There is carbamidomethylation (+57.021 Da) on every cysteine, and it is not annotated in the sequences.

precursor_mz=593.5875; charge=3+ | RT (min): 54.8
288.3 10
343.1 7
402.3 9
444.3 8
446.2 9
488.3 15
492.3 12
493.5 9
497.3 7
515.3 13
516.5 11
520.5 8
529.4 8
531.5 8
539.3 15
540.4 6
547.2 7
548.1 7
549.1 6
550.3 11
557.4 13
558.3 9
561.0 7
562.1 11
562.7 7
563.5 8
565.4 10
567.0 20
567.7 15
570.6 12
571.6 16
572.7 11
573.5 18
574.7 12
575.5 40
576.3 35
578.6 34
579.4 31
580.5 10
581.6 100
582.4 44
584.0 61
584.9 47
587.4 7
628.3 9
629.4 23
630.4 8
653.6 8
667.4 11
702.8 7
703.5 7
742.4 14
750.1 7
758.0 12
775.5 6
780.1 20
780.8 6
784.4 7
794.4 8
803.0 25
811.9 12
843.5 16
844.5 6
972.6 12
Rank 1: GYGFVHFETQEAAER with a calcium ion in place of two protons (+37.947 Da); the site is not settled (strong)
Source protein: Polyadenylate-binding protein 1 (Pabpc1, Q9EPH8)
Residues: 139-153
Species: Rattus norvegicus
Neutral mass: 1777.741 Da
Annotated peaks: 575.5 -> y5 | 803.0 -> b14++ | 780.1 -> y13++ | 488.3 -> b8++ | 667.4 -> b11++ | 288.3 -> y5++ | 628.3 -> y10++ | 446.2 -> y4 | 520.5 -> y13+++ | 703.5 -> y6 | 702.8 -> b12++

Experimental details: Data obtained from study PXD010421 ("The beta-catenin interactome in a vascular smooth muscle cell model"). The specimen is from Rattus norvegicus. Recorded for this sample: strain: A10 (ATCC CRL-1476); material: aortic vascular smooth muscle cells; medium: high glucose DMEM with 10% fetal bovine serum; treatment: rabbit serum control pull-down; extract: immunoprecipitate eluate. Digestion protease: trypsin. Run on LTQ Orbitrap Elite, fragmented with CID. Expect fragment mass errors of up to 0.5 m/z.